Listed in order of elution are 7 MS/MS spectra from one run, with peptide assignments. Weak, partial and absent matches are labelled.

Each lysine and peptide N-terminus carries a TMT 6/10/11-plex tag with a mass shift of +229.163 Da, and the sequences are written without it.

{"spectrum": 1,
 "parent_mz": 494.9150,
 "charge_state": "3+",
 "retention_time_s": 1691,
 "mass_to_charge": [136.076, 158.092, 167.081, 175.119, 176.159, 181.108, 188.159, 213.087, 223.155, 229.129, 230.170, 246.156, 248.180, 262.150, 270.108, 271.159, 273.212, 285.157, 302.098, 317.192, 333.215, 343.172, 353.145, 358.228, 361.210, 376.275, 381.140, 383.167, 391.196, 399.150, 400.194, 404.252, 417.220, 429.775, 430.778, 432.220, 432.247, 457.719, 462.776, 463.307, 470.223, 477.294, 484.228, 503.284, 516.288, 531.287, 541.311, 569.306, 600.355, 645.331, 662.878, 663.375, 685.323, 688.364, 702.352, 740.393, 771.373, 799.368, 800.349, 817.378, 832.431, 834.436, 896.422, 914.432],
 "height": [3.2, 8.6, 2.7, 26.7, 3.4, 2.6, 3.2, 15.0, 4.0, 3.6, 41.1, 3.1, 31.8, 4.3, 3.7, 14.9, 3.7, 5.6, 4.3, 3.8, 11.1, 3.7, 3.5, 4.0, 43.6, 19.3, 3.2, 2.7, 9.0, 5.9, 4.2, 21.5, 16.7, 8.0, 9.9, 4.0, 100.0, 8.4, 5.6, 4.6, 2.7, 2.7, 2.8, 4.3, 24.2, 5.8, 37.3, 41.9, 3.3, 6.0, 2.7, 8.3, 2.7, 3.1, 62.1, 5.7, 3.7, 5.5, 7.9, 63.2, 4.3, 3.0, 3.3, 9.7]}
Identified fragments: 158.092 [y1-NH3]; 175.119 [y1]; 213.087 [int PD]; 229.129 [y2-NH3]; 230.170 [cleaved tag]; 246.156 [y2]; 270.108 [int PDG]; 285.157 [b3(2+)]; 302.098 [int DGE]; 333.215 [a1]; 343.172 [y3-NH3]; 361.210 [b1]; 391.196 [b5(2+)]; 399.150 [int PDGE]; 400.194 [y4-NH3]; 404.252 [a2]; 417.220 [y4]; 432.247 [b2]; 457.719 [y9(2+)]; 484.228 [b7(2+)]; 516.288 [y5]; 541.311 [a3]; 569.306 [b3]; 645.331 [y6]; 685.323 [y7-NH3]; 702.352 [y7]; 799.368 [y8-H2O]; 800.349 [y8-NH3]; 817.378 [y8]; 896.422 [y9-H2O]; 914.432 [y9]
Candidate: MAHPDGEVGNAR - very strong, 99%
Neutral mass: 1481.723 Da

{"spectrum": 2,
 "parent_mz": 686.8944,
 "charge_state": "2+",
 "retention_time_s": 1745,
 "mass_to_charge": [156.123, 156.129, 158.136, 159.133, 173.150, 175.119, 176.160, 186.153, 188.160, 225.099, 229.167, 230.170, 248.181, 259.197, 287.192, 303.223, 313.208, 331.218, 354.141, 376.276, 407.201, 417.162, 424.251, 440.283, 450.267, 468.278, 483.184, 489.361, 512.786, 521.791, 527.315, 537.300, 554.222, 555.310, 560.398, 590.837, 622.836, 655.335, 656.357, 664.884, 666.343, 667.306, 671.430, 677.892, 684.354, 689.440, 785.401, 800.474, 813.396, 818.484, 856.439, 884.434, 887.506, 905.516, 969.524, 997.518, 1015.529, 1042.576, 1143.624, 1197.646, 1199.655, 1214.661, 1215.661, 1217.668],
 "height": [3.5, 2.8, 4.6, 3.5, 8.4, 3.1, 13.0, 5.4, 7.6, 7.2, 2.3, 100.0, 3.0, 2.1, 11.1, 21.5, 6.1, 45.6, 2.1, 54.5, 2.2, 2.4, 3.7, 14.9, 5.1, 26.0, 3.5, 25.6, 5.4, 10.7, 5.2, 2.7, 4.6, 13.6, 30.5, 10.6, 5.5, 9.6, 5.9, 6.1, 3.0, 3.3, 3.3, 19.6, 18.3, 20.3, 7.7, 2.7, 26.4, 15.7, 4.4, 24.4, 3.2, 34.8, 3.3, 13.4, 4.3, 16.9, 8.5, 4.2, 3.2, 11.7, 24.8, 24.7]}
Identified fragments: 225.099 [int HS]; 230.170 [cleaved tag]; 303.223 [a1]; 331.218 [b1]; 354.141 [int HSE]; 376.276 [y1]; 407.201 [b5(2+)]; 417.162 [int SEEA]; 440.283 [a2]; 450.267 [b2-H2O]; 468.278 [b2]; 483.184 [int HSEE]; 489.361 [y2]; 512.786 [y7-H2O(2+)]; 521.791 [y7(2+)]; 527.315 [a3]; 537.300 [b3-H2O]; 555.310 [b3]; 560.398 [y3]; 656.357 [a4]; 666.343 [b4-H2O]; 671.430 [y4-H2O]; 677.892 [p-H2O(2+)]; 684.354 [b4]; 689.440 [y4]; 785.401 [a5]; 800.474 [y5-H2O]; 813.396 [b5]; 818.484 [y5]; 856.439 [a6]; 884.434 [b6]; 887.506 [y6-H2O]; 905.516 [y6]; 969.524 [a7]; 997.518 [b7]; 1042.576 [y7]
Candidate: THSEEALK - very strong, 99%
Species: Drosophila melanogaster
Neutral mass: 1371.774 Da

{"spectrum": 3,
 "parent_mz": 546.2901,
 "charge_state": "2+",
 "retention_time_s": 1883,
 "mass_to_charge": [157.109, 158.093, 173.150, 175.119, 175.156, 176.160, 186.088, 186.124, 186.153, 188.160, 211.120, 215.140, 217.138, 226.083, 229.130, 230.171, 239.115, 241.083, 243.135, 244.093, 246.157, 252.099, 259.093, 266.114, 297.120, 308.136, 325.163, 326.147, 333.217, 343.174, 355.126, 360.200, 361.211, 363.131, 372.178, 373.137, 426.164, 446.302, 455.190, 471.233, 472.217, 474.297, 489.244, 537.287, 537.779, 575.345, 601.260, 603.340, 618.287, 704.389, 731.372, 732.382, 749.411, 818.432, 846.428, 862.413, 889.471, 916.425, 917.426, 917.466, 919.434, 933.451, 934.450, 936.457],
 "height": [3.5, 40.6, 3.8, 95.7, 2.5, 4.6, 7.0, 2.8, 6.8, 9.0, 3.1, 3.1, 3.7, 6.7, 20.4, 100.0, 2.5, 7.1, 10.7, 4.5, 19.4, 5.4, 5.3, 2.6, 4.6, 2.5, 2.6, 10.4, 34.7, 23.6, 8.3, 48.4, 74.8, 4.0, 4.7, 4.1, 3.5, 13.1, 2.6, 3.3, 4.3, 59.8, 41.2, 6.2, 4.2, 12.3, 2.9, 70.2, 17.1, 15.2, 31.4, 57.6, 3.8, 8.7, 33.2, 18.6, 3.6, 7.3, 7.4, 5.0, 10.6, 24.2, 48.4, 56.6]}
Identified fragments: 157.109 [y1-H2O]; 158.093 [y1-NH3]; 175.119 [y1]; 186.088 [int NA]; 215.140 [int IE-CO]; 226.083 [int EN-H2O]; 229.130 [y2-NH3]; 230.171 [cleaved tag]; 241.083 [int EE-H2O]; 243.135 [int IE]; 244.093 [int EN]; 246.157 [y2]; 259.093 [int EE]; 333.217 [a1]; 343.174 [y3-NH3]; 355.126 [int EEN-H2O]; 360.200 [y3]; 361.211 [b1]; 372.178 [int IEE]; 373.137 [int EEN]; 446.302 [a2]; 471.233 [y4-H2O]; 472.217 [y4-NH3]; 474.297 [b2]; 489.244 [y4]; 537.287 [p-H2O(2+)]; 537.779 [p-NH3(2+)]; 575.345 [a3]; 601.260 [y5-NH3]; 603.340 [b3]; 618.287 [y5]; 704.389 [a4]; 731.372 [y6]; 732.382 [b4]; 818.432 [a5]; 846.428 [b5]; 889.471 [a6]; 917.466 [b6]
Candidate: MIEENAR - very strong, 99%
Species: Drosophila melanogaster
Neutral mass: 1090.566 Da

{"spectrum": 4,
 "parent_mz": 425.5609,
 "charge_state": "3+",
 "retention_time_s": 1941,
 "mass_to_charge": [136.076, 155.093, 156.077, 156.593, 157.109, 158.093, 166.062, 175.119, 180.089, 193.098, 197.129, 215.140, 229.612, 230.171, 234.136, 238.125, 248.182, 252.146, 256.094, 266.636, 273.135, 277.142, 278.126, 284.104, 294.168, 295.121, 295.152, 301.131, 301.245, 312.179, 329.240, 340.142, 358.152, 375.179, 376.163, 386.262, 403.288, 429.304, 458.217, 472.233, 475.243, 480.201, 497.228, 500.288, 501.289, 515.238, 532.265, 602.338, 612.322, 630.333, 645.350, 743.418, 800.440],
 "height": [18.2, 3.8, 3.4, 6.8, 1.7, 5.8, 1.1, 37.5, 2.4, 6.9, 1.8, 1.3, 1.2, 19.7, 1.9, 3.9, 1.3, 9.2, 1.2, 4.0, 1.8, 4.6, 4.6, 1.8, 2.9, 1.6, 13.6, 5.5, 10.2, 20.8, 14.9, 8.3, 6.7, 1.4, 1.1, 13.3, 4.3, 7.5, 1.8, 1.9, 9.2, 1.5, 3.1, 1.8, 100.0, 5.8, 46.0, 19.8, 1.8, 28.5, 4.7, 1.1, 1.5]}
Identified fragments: 136.076 [Y immonium]; 156.593 [y2(2+)]; 157.109 [y1-H2O]; 158.093 [y1-NH3]; 175.119 [y1]; 229.612 [y3-NH3(2+)]; 230.171 [cleaved tag]; 238.125 [y3(2+)]; 266.636 [y4(2+)]; 273.135 [int YH-CO]; 294.168 [y2-H2O]; 295.152 [y2-NH3]; 301.131 [int YH]; 301.245 [a1]; 312.179 [y2]; 329.240 [b1]; 358.152 [int GYH]; 386.262 [b2]; 458.217 [y3-NH3]; 475.243 [y3]; 501.289 [b3]; 515.238 [y4-NH3]; 532.265 [y4]; 602.338 [a4]; 612.322 [b4-H2O]; 630.333 [b4]; 645.350 [y5]; 743.418 [b5]; 800.440 [b6]
Candidate: VGDELGYHR - very strong, 99%
Species: Drosophila melanogaster
Neutral mass: 1273.661 Da

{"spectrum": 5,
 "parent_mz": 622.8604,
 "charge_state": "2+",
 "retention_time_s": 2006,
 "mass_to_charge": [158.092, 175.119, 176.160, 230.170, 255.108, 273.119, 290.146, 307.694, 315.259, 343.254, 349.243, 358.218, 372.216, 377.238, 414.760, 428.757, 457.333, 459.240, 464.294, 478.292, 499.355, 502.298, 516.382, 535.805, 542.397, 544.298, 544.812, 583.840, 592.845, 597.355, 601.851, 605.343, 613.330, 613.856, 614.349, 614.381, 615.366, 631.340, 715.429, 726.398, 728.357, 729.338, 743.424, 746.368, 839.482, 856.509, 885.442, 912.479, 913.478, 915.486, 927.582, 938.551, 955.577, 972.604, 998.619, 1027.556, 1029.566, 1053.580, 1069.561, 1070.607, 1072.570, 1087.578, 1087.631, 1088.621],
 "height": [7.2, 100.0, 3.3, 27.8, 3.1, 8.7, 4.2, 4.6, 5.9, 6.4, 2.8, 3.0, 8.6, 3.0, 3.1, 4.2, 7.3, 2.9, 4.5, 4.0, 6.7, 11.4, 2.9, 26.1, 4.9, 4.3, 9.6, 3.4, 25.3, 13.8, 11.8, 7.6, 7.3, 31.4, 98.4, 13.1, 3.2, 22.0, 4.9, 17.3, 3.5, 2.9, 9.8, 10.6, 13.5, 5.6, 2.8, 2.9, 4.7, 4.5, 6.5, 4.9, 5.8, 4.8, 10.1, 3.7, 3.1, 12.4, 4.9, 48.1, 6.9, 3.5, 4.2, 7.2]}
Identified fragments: 158.092 [y1-NH3]; 175.119 [y1]; 230.170 [cleaved tag]; 273.119 [y2-NH3]; 290.146 [y2]; 315.259 [a1]; 343.254 [b1]; 372.216 [b4(2+)]; 428.757 [b5(2+)]; 478.292 [b6(2+)]; 499.355 [b2]; 502.298 [y4]; 535.805 [b7(2+)]; 597.355 [b3-NH3]; 613.330 [y5-H2O]; 613.856 [p-H2O(2+)]; 614.349 [p-NH3(2+)]; 614.381 [b3]; 631.340 [y5]; 715.429 [a4]; 726.398 [b4-NH3]; 728.357 [y6-H2O]; 729.338 [y6-NH3]; 743.424 [b4]; 746.368 [y6]; 839.482 [b5-NH3]; 856.509 [b5]; 885.442 [y7-NH3]; 927.582 [a6]; 938.551 [b6-NH3]; 955.577 [b6]; 1053.580 [b7-NH3]; 1070.607 [b7]
Candidate: IRDELVDR - very strong, 99%
Species: Drosophila melanogaster
Neutral mass: 1243.706 Da

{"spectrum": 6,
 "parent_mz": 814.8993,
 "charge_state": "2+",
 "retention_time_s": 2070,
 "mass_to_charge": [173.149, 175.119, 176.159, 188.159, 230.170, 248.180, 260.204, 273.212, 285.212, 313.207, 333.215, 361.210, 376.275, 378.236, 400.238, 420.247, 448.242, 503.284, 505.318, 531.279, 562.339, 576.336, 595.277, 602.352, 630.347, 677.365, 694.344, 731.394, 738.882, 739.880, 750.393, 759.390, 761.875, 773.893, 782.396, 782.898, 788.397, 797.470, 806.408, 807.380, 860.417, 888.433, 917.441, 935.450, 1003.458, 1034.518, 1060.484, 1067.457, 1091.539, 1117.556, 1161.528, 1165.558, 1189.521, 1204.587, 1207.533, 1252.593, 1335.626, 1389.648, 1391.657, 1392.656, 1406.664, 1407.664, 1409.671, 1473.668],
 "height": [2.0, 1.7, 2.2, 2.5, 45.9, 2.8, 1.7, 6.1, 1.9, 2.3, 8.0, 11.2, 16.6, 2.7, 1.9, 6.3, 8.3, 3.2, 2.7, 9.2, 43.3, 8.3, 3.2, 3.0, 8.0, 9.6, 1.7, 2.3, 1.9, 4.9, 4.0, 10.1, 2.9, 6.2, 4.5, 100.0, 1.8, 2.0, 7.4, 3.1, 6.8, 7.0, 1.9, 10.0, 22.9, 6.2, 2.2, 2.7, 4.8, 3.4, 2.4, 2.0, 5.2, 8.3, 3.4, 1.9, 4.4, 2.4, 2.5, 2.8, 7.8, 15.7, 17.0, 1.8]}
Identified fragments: 230.170 [cleaved tag]; 333.215 [a1]; 361.210 [b1]; 376.275 [y1]; 420.247 [a2]; 448.242 [b2]; 505.318 [y2]; 531.279 [b3-CH4SO]; 562.339 [y3]; 595.277 [b3]; 630.347 [b4-CH4SO]; 677.365 [y4]; 694.344 [b4]; 759.390 [b5-CH4SO]; 782.898 [p-CH4SO(2+)]; 788.397 [y5-H2O]; 806.408 [y5]; 888.433 [b6-CH4SO]; 917.441 [y6-H2O]; 935.450 [y6]; 1003.458 [b7-CH4SO]; 1034.518 [y7]; 1060.484 [b8-CH4SO]; 1067.457 [b7]; 1117.556 [y8-CH4SO]; 1189.521 [b9-CH4SO]; 1204.587 [y9-CH4SO]
Candidate: MSM[+15.9949]VEEDGEK - moderate, 80%; or M[+15.9949]SMVEEDGEK - very weak, 20%
The fragments leave the site open.
Species: Drosophila melanogaster
Neutral mass: 1627.784 Da

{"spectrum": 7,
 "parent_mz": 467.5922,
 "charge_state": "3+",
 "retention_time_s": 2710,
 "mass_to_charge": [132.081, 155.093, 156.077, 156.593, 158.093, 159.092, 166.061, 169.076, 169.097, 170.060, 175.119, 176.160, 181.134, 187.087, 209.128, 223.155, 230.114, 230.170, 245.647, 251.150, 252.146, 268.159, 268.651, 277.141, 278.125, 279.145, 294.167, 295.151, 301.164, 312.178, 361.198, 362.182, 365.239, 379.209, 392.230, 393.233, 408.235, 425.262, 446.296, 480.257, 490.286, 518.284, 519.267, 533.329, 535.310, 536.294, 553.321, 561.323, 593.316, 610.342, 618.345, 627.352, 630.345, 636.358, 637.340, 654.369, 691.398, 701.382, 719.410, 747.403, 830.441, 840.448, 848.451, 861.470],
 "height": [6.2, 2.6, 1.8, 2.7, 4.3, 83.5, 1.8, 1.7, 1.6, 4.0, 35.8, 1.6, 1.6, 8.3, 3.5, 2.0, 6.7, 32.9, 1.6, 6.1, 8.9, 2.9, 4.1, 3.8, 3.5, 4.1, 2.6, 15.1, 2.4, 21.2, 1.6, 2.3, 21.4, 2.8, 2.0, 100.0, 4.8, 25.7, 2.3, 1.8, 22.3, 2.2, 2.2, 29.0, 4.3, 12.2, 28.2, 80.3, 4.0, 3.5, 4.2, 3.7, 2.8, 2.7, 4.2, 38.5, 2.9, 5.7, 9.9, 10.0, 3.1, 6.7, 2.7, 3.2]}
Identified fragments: 156.593 [y2(2+)]; 158.093 [y1-NH3]; 159.092 [W immonium]; 169.097 [int PA]; 175.119 [y1]; 223.155 [int IH-CO]; 230.114 [int TQ]; 230.170 [cleaved tag]; 251.150 [int IH]; 268.651 [y4-NH3(2+)]; 294.167 [y2-H2O]; 295.151 [y2-NH3]; 312.178 [y2]; 365.239 [a1]; 379.209 [int QIH]; 393.233 [b1]; 408.235 [y3-NH3]; 425.262 [y3]; 480.257 [int TQIH]; 490.286 [b2]; 533.329 [a3]; 535.310 [y4-H2O]; 536.294 [y4-NH3]; 553.321 [y4]; 561.323 [b3]; 636.358 [y5-H2O]; 637.340 [y5-NH3]; 654.369 [y5]; 719.410 [a4]; 747.403 [b4]; 830.441 [b5-H2O]; 840.448 [y6]; 848.451 [b5]
Candidate: YPAWTQIHR - very strong, 99%
Species: Drosophila melanogaster
Neutral mass: 1399.755 Da

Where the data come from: Organism: Drosophila melanogaster. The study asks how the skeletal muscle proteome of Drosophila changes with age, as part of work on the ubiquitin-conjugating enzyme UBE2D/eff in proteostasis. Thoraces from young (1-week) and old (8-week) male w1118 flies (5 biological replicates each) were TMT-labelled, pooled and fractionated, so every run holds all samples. Sample conditions: run type: fraction series; strain: w1118; material: thorax (skeletal muscle), male; mixed conditions: age 1 week and 8 weeks; fraction: 6. The proteins were cleaved with trypsin. Data were collected with HCD fragmentation on Orbitrap Fusion.